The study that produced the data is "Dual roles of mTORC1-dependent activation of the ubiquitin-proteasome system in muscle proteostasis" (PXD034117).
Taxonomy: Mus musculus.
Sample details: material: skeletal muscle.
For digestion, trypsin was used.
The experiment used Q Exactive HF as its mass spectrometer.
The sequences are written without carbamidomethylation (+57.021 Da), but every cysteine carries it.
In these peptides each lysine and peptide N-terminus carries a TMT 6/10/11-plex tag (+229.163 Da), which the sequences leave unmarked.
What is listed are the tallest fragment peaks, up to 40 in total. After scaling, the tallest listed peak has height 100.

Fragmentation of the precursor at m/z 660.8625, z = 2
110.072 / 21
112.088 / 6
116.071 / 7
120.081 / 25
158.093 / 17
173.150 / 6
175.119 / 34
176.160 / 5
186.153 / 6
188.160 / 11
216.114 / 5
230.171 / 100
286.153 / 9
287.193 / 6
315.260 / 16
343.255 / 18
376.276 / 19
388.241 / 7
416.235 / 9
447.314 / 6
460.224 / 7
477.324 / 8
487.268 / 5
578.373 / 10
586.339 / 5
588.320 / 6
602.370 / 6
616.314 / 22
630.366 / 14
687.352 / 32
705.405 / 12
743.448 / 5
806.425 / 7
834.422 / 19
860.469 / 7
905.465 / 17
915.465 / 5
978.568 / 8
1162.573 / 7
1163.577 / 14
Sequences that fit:
1. GEAEAFAIGAR | 99%
PTMs: only the fixed ones
Molecular formula: C55[13C]4H94N15[15N]O18
Calculated mass: 1319.7037 Da
Mass error: +5.1 ppm
Bonds covered: 8 of 10
From protein: Flotillin-1 (Flot1, O08917)
Protein positions: 320-330
Observed mass: 1319.710 Da
Order not fixed by the main ion series: I8-A10
Matched peaks:
110.072 / 21 = none
112.088 / 6 = R-NH3 immonium
116.071 / 7 = none
120.081 / 25 = F immonium
158.093 / 17 = y1-NH3
173.150 / 6 = none
175.119 / 34 = y1
176.160 / 5 = none
186.153 / 6 = none
188.160 / 11 = none
216.114 / 5 = none
230.171 / 100 = intact tag
286.153 / 9 = y3-NH3
287.193 / 6 = b1
315.260 / 16 = none
343.255 / 18 = none
376.276 / 19 = none
388.241 / 7 = a2
416.235 / 9 = b2
447.314 / 6 = none
460.224 / 7 = none
477.324 / 8 = none
487.268 / 5 = b3
578.373 / 10 = none
586.339 / 5 = none
588.320 / 6 = a4
602.370 / 6 = none
616.314 / 22 = b4
630.366 / 14 = none
687.352 / 32 = b5
705.405 / 12 = y7
743.448 / 5 = none
806.425 / 7 = a6
834.422 / 19 = b6
860.469 / 7 = none
905.465 / 17 = b7
915.465 / 5 = none
978.568 / 8 = none
1162.573 / 7 = none
1163.577 / 14 = none
Probable second peptide in the scan: ITGEITTK, charge 2, m/z 660.91; its peaks: y1 376.276, y2 477.324, y3 578.373, b4 630.366, b5 743.448, y7 978.568